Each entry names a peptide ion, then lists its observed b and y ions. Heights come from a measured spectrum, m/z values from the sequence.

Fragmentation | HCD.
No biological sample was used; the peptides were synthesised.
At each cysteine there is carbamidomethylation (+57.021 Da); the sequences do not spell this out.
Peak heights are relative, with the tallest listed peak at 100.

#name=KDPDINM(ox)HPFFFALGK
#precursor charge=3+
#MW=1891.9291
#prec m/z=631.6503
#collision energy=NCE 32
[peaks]
147.113 = 43% [y1+] | 204.134 = 100% [y2+] | 244.129 = 65% [b2+] | 317.218 = 41% [y3+] | 341.182 = 2% [b3+]
342.172 = 3% [b6++] | 388.255 = 23% [y4+] | 415.689 = 2% [b7++] | 456.209 = 9% [b4+] | 463.760 = 42% [y8++]
484.219 = 12% [b8++] | 532.290 = 6% [y9++] | 535.324 = 19% [y5+] | 569.293 = 7% [b5+] | 605.807 = 5% [y10++]
606.279 = 10% [b10++] | 662.829 = 9% [y11++] | 679.814 = 15% [b11++] | 682.392 = 29% [y6+] | 719.371 = 20% [y12++]
753.348 = 14% [b12++] | 776.884 = 11% [y13++] | 788.866 = 11% [b13++] | 825.411 = 87% [y14++] | 829.461 = 16% [y7+]
830.371 = 6% [b7+] | 845.408 = 4% [b14++] | 873.919 = 2% [b15++] | 882.924 = 17% [y15++] | 926.513 = 89% [y8+]
967.430 = 12% [b8+] | 1063.572 = 12% [y9+] | 1210.608 = 3% [y10+] | 1324.651 = 5% [y11+]
$$$$

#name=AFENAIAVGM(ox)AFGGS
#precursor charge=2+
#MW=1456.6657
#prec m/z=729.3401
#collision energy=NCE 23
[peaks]
106.050 = 10% [y1+] | 163.071 = 3% [y2+] | 219.113 = 5% [b2+] | 220.093 = 4% [y3+] | 367.161 = 12% [y4+]
438.198 = 13% [y5+] | 462.198 = 5% [b4+] | 533.235 = 29% [b5+] | 642.255 = 100% [y7+] | 646.320 = 40% [b6+]
717.357 = 21% [b7+] | 741.324 = 34% [y8+] | 812.361 = 56% [y9+] | 816.425 = 36% [b8+] | 1020.482 = 6% [b10+]
1091.519 = 7% [b11+] | 1238.587 = 8% [b12+]
$$$$

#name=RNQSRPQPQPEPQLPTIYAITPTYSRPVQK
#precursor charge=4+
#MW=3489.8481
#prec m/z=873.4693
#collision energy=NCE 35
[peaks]
147.113 = 6% [y1+] | 471.293 = 5% [y4+] | 515.262 = 9% [b13+++] | 538.298 = 24% [y9++] | 546.786 = 12% [b9++]
552.957 = 14% [b14+++] | 588.822 = 13% [y10++] | 642.343 = 5% [b5+] | 659.834 = 49% [b11++] | 708.361 = 8% [b12++]
772.390 = 71% [b13++] | 806.096 = 5% [b21+++] | 828.932 = 100% [b14++] | 877.489 = 12% [y7+] | 927.982 = 39% [b16++]
978.537 = 10% [y8+] | 984.524 = 29% [b17++] | 1066.056 = 13% [b18++] | 1075.589 = 80% [y9+] | 1101.574 = 30% [b19++]
1158.116 = 6% [b20++] | 1176.637 = 35% [y10+] | 1289.721 = 16% [y11+] | 1360.758 = 11% [y12+] | 1523.822 = 6% [y13+]
$$$$

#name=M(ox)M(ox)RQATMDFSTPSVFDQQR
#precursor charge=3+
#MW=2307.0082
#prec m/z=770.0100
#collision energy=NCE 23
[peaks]
175.119 = 6% [y1+] | 431.236 = 7% [y3+] | 488.746 = 57% [y8++] | 499.199 = 23% [b8++] | 539.270 = 13% [y9++]
546.263 = 13% [y4+] | 572.733 = 24% [b9++] | 616.249 = 13% [b10++] | 666.773 = 7% [b11++] | 693.331 = 27% [y5+]
792.400 = 9% [y6+] | 879.432 = 8% [y7+] | 976.485 = 100% [y8+] | 1077.532 = 14% [y9+] | 1144.458 = 11% [b9+]
1164.564 = 12% [y10+] | 1231.490 = 13% [b10+] | 1332.538 = 22% [b11+]
$$$$

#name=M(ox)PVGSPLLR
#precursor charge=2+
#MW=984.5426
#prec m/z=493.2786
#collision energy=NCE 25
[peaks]
175.119 = 8% [y1+] | 245.095 = 33% [b2+] | 249.674 = 21% [y4++] | 288.203 = 2% [y2+] | 293.190 = 1% [y5++]
344.164 = 41% [b3+] | 371.235 = 2% [y7++] | 401.185 = 4% [b4+] | 401.287 = 2% [y3+] | 419.761 = 30% [y8++]
488.217 = 5% [b5+] | 498.340 = 45% [y4+] | 585.372 = 14% [y5+] | 642.393 = 100% [y6+] | 698.354 = 1% [b7+]
741.462 = 43% [y7+] | 811.438 = 2% [b8+] | 838.515 = 23% [y8+]
$$$$

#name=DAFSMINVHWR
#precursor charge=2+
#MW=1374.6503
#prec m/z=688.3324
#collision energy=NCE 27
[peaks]
175.119 = 16% [y1+] | 187.071 = 28% [b2+] | 334.140 = 31% [b3+] | 356.188 = 2% [y5++] | 361.198 = 44% [y2+]
412.730 = 9% [y6++] | 421.172 = 29% [b4+] | 478.250 = 15% [y7++] | 498.257 = 56% [y3+] | 508.237 = 1% [b9++]
521.766 = 49% [y8++] | 552.212 = 13% [b5+] | 595.300 = 83% [y9++] | 597.326 = 25% [y4+] | 630.819 = 16% [y10++]
665.296 = 8% [b6+] | 711.369 = 98% [y5+] | 779.339 = 4% [b7+] | 824.453 = 89% [y6+] | 878.408 = 10% [b8+]
955.493 = 57% [y7+] | 1015.467 = 13% [b9+] | 1042.525 = 100% [y8+] | 1189.594 = 16% [y9+] | 1201.546 = 5% [b10+]
$$$$